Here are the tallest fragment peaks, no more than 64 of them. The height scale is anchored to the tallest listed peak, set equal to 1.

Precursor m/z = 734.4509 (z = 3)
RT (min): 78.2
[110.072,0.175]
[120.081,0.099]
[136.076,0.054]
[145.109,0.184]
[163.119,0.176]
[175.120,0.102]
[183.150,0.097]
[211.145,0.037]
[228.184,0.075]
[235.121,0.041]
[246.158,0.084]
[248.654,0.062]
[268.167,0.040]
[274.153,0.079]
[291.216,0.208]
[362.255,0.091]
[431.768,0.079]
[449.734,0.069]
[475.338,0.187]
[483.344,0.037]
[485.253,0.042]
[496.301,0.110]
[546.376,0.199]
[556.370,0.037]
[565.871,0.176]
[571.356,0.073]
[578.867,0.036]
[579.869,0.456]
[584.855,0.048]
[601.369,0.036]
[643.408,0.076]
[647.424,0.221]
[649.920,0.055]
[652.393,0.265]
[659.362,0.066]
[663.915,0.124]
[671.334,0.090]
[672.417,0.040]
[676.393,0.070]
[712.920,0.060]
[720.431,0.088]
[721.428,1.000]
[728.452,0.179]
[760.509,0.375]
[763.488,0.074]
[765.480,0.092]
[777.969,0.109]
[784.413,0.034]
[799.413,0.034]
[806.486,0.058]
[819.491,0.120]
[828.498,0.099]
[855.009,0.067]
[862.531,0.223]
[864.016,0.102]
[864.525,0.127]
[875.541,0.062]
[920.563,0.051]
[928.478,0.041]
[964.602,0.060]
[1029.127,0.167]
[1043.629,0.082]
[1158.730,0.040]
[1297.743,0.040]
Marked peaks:
y1 291.216
y2 362.255
y3 475.338
y4 546.376
y5 647.424
y6 760.509
y7 875.541
y9 1043.629
y12²⁺ 763.488
y15²⁺ 964.602
y15³⁺ 643.408
b1 274.153
b4 676.393
b7 1158.730
b7²⁺ 579.869
b9²⁺ 663.915
b10²⁺ 721.428
b11²⁺ 777.969
b12²⁺ 828.498
b13²⁺ 864.016
b14²⁺ 920.563
b4-NH3 659.362
b7-NH3²⁺ 571.356
b10-NH3²⁺ 712.920
b12-H2O²⁺ 819.491
b13-H2O²⁺ 855.009
a1 246.158
p-H2O³⁺ 728.452
int. PL-CO 183.150
int. PL 211.145
int. PLK(itraq4) 483.344
F immonium 120.081
intact tag 145.109
b13²⁺ iso1 864.525
Candidates:
  (itraq4)-EVFRPLK(itraq4)PADLTALAK(itraq4)	confident, 99%
PTMs: an iTRAQ 4-plex tag on the N-terminus, an iTRAQ 4-plex tag on K7 and an iTRAQ 4-plex tag on K16
Calculated monoisotopic mass: 2200.3309 Da
Mass error: -0.0 ppm
Share of listed intensity explained: 66%
Bonds covered: 10 of 15
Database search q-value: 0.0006

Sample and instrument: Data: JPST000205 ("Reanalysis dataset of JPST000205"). The sample comes from Homo sapiens. Recorded for this sample: strain: HCT116; material: cells; health: colorectal cancer; itraq mix: metastatic clone (116, 117) vs non-metastatic parent clone (114, 115). Digestion: trypsin. The instrument in this experiment was LTQ Orbitrap Velos.